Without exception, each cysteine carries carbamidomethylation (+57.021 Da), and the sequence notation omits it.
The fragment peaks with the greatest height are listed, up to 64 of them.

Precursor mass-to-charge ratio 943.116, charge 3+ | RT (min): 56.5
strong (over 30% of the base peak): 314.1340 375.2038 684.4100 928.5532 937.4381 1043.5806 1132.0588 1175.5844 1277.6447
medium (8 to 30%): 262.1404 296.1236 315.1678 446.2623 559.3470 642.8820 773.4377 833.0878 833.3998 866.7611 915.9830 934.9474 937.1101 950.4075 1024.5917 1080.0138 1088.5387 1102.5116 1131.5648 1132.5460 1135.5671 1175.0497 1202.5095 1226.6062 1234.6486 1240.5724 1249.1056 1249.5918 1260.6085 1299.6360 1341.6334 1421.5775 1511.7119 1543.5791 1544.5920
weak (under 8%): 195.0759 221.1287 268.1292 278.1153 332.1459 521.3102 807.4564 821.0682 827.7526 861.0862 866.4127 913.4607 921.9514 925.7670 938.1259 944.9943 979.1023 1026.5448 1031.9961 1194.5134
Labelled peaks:
1043.5806	y10
314.1340	b3-H2O
928.5532	y9
937.4381	precursor-NH3^3+
262.1404	y2
446.2623	y4
642.8820	y12^2+
1544.5920	b14 isotope
937.1101	precursor-H2O^3+
559.3470	y5
1543.5791	b14
950.4075	b17^2+
1131.5648	y21^2+
1026.5448	y10-NH3
332.1459	b3
Proposed peptide: ETTFSSNCAGCGRDIKN(deam)GQALLALDK
Estimated probability: 0.90
Modifications: deamidation on N17 | Chemical formula: C116H191N35O43S2 | Explained intensity: 31% | Cleavages seen: 8 of 25 | From protein: Actin-binding LIM protein 1 (ABLIM1, O14639) | Species: Homo sapiens

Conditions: Source species: Homo sapiens. Sample conditions: strain: U2OS; treatment: untreated; time: 0 h; extract: His10-SUMO-2 conjugate purification (denaturing). Digested with trypsin. Tandem mass spectra were obtained by HCD.